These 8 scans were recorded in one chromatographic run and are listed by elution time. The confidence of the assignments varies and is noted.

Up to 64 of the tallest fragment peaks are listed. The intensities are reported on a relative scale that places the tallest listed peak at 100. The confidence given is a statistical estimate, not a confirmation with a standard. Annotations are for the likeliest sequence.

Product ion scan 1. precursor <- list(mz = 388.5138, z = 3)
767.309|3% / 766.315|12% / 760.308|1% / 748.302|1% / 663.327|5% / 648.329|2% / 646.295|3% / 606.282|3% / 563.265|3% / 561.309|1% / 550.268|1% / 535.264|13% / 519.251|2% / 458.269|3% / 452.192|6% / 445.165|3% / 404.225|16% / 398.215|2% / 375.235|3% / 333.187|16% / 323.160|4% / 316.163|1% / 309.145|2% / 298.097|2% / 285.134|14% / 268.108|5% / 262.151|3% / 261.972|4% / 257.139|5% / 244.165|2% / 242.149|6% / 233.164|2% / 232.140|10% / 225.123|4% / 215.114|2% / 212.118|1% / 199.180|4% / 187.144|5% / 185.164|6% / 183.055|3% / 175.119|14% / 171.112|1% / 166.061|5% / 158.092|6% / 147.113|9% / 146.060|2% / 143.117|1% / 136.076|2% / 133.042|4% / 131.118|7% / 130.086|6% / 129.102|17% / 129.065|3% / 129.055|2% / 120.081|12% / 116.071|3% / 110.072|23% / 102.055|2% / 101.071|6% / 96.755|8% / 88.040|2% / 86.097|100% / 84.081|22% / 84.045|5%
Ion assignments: 175.119: y1, 232.140: y2, 333.187: y3, 404.225: y4, 519.251: y5, 606.282: y6, 766.315: y7, 452.192: y8++, 398.215: b3, 760.308: b6, 158.092: y1-NH3, 215.114: y2-NH3, 316.163: y3-NH3, 748.302: y7-H2O, 233.164: a2, 257.139: internal FH-CO, 285.134: internal FH, 298.097: internal HC(+57.02), 445.165: internal FHC(+57.02), 86.097: immonium L/I, 110.072: immonium H, 120.081: immonium F, 133.042: immonium C(cam)
Leading candidate: LFHC(+57.02)SN(+0.98)ATGR, probability 0.99
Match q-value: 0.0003; Order not fixed by the main ion series: L1-F2

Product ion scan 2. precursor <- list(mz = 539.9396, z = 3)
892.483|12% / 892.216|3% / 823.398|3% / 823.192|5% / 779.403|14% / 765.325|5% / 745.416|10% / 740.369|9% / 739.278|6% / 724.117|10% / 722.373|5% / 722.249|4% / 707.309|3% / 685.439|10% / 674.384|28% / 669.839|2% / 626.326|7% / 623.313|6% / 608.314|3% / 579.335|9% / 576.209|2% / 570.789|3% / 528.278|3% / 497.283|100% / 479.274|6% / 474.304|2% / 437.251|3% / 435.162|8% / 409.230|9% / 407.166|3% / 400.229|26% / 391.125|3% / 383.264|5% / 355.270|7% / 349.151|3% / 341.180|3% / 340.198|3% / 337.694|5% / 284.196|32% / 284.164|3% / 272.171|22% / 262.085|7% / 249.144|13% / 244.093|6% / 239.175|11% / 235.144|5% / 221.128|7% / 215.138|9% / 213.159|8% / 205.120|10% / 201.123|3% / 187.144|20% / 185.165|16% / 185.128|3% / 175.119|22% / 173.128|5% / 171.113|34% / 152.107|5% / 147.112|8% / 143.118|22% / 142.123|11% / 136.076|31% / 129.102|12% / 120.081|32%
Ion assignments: 147.112: y1, 674.384: y6, 337.694: y6++, 745.416: y7, 892.483: y8, 570.789: y10++, 215.138: b2, 129.102: y1-H2O, 707.309: b6-H2O, 187.144: a2, 120.081: immonium F
Leading candidate: LTFDTM(+15.99)FAPNTSKK at M+1, probability 0.85
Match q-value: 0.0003; Order not fixed by the main ion series: L1-T2, F3-D4, T5-M6, P9-K13

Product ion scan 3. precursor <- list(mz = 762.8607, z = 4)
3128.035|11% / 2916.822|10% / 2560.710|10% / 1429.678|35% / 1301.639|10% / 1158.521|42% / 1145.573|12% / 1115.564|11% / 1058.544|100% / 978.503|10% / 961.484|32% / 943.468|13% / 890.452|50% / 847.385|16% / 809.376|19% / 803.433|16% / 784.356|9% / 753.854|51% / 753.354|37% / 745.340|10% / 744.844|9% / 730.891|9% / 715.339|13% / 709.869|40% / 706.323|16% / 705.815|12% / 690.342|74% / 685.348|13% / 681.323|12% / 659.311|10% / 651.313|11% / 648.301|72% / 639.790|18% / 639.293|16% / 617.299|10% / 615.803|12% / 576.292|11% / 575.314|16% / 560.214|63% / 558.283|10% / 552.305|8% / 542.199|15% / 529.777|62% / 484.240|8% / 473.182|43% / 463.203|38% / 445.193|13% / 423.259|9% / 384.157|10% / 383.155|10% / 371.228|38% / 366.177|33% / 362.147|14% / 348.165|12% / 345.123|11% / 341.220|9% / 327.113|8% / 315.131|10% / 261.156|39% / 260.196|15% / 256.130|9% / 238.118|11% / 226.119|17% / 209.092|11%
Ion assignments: 261.156: y2, 575.314: y5, 690.342: y6, 803.433: y7, 890.452: y8, 961.484: y9, 1058.544: y10, 529.777: y10++, 1145.573: y11, 809.376: y15++, 745.340: b7, 1115.564: b10, 558.283: b10++, 615.803: b11++, 1301.639: b12, 651.313: b12++, 1429.678: b13, 715.339: b13++, 943.468: y9-H2O, 238.118: internal SPA-H2O, 256.130: internal SPA, 315.131: internal DAQ, 327.113: internal PSC(+57.02)-H2O, 345.123: internal PSC(+57.02), 371.228: internal KEI, 473.182: internal QPSC(+57.02), 484.240: internal PASID, 560.214: internal PSC(+57.02)QS
Leading candidate: ISTDEAQKEIDAQPSC(+57.02)QSPASIDQSVNK at M+2, probability 0.90
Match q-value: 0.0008; Order not fixed by the main ion series: I1-Q7, K8-I10, P14-Q17, Q24-V26, N27-K28

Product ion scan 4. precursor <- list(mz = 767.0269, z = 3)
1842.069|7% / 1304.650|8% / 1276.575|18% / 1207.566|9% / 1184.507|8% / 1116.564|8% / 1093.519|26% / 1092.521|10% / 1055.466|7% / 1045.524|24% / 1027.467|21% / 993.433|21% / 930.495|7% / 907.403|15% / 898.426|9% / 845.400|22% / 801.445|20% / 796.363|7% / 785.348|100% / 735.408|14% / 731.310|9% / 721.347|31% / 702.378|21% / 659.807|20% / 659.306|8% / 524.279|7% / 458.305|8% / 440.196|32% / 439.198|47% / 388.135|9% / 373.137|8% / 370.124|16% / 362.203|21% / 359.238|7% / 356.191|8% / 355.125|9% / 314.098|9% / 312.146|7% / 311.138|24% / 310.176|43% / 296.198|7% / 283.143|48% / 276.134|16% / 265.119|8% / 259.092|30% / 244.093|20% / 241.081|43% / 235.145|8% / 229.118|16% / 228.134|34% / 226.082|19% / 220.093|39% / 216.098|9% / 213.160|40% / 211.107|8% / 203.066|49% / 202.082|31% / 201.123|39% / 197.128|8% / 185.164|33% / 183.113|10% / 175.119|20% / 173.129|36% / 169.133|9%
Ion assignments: 310.176: y2, 524.279: y4, 845.400: y7, 1276.575: y12, 993.433: y18++, 201.123: b2, 898.426: y8-H2O, 183.113: b2-H2O, 296.198: b3-H2O, 173.129: a2
Leading candidate: LSLSESDYKN(+0.98)GSTAGTYVDYK, probability 0.85
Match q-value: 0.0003; Order not fixed by the main ion series: L1-S2, S4-K9, N10-A14, G15-Y17, V18-D19, Y20-K21

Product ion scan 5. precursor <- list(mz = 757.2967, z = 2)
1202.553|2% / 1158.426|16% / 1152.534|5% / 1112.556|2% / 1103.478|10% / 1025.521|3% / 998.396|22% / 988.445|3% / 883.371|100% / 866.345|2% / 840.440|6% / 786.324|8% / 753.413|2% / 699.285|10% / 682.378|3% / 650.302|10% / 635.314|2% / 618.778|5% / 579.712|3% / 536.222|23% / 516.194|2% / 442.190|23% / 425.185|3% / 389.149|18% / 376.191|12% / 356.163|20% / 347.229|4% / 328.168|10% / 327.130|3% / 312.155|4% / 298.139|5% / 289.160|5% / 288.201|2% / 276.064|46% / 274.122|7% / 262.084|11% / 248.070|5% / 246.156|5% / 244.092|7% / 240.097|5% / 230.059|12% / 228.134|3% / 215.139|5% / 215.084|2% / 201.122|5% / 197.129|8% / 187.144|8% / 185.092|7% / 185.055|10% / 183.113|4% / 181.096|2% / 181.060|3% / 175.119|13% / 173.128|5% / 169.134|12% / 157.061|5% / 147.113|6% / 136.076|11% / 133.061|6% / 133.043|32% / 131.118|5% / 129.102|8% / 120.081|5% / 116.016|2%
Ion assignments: 175.119: y1, 289.160: y2, 376.191: y3, 536.222: y4, 699.285: y5, 786.324: y6, 883.371: y7, 442.190: y7++, 998.396: y8, 1158.426: y9, 579.712: y9++, 356.163: b3, 516.194: b4, 866.345: y7-NH3, 116.016: a1, 215.084: a2, 328.168: a3, 185.092: internal PS, 230.059: internal C(+57.02)S-H2O, 248.070: internal C(+57.02)S, 274.122: internal IC(+57.02), 276.064: internal C(+57.02)D, 389.149: internal IC(+57.02)D, 133.043: immonium C(cam), 136.076: immonium Y
Leading candidate: C(+39.99)VIC(+57.02)DPSYC(+57.02)SNR, probability 0.70

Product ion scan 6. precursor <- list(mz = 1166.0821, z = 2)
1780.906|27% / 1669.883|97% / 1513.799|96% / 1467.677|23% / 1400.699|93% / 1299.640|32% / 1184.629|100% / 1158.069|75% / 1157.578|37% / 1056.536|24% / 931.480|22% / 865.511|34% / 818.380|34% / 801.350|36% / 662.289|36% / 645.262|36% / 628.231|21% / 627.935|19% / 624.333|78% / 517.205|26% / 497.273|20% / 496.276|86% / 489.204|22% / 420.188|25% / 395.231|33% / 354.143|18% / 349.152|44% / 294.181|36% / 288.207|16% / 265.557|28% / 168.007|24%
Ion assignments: 294.181: y2, 395.231: y3, 496.276: y4, 624.333: y5, 865.511: y7, 1184.629: y10, 1299.640: y11, 1400.699: y12, 1513.799: y13, 1669.883: y15, 349.152: b3, 420.188: b4, 662.289: b6, 818.380: b8, 931.480: b9, 1780.906: y16-NH3, 517.205: b5-NH3, 645.262: b6-NH3, 801.350: b8-NH3, 1157.578: parent-NH3++
Leading candidate: YGQANQGVITDGFN(+0.98)KLQTTFK, probability 0.95
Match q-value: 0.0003; Order not fixed by the main ion series: Y1-Q3, N5-Q6, G7-V8, G12-N14, K15-L16, F20-K21

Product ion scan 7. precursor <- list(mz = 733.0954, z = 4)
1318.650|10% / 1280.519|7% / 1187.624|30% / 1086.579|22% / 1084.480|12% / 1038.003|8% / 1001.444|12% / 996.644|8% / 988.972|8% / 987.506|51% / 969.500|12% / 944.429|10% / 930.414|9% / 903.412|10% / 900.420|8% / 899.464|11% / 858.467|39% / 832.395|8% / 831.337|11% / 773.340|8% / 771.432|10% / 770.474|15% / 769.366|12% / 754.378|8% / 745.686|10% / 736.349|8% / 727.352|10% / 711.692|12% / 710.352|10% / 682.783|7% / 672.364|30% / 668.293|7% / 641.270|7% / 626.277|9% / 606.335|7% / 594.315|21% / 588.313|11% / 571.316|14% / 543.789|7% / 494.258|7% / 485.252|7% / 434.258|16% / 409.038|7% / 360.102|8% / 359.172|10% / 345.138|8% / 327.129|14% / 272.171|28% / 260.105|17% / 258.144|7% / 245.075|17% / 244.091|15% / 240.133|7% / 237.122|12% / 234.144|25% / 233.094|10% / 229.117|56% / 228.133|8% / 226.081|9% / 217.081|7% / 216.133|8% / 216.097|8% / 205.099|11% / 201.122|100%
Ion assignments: 234.144: y2, 434.258: y4, 571.316: y5, 672.364: y6, 771.432: y7, 858.467: y8, 987.506: y9, 494.258: y9++, 1086.579: y10, 543.789: y10++, 1187.624: y11, 594.315: y11++, 1318.650: y12, 710.352: y13++, 900.420: y23+++, 229.117: b2, 668.293: b6, 1001.444: b8, 216.133: y2-H2O, 969.500: y9-H2O, 485.252: y9-H2O++, 1084.480: b9-H2O, 201.122: a2, 205.099: internal TM-CO, 216.097: internal SQ, 217.081: internal ES, 226.081: internal NE-H2O, 233.094: internal TM, 244.091: internal NE, 327.129: internal ESQ-H2O, 345.138: internal ESQ
Leading candidate: VESQSHWFTYNETMTVESVTHTVSK at M+2, probability 0.90; VESQSHWFTYN(+0.98)ETMTVESVTHTVSK at M+1, probability 0.05
Deamidation and a 13C precursor both add about 1 Da.
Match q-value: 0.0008; Order not fixed by the main ion series: V1-E2, S3-H6, W7-F8, T9-E12, T22-V23, S24-K25

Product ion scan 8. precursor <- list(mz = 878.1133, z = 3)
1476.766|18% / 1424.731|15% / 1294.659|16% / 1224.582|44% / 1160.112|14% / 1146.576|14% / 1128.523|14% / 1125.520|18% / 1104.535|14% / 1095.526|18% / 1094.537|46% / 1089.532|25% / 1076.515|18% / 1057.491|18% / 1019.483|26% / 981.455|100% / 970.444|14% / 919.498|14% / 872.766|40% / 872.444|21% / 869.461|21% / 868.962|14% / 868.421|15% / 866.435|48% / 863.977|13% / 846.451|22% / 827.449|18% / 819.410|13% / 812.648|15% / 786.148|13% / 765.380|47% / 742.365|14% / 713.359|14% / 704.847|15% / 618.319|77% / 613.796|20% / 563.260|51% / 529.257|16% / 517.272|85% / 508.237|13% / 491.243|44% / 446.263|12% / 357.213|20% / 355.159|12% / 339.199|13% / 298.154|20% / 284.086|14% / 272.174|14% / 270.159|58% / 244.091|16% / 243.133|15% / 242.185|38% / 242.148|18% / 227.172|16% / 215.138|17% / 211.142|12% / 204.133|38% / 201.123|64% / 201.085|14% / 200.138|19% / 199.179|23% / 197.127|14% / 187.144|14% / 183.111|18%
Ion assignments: 517.272: y5, 618.319: y6, 765.380: y7, 866.435: y8, 981.455: y9, 491.243: y9++, 1094.537: y10, 1294.659: y12, 227.172: b2, 868.421: b7, 1125.520: b9, 563.260: b9++, 1224.582: b10, 199.179: a2
Leading candidate: LLMHMNQEQVISLLDTFTPTSGR at M+1, probability 0.99
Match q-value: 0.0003; Order not fixed by the main ion series: M3-Q7, E8-Q9, S12-L13, P19-R23

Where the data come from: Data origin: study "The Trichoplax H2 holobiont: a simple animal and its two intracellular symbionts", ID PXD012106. The sample was taken from Trichoplax sp. H2. Sample conditions: material: whole animals. Protein digestion was performed with trypsin. Precursors were fragmented using HCD; instrument: Q Exactive.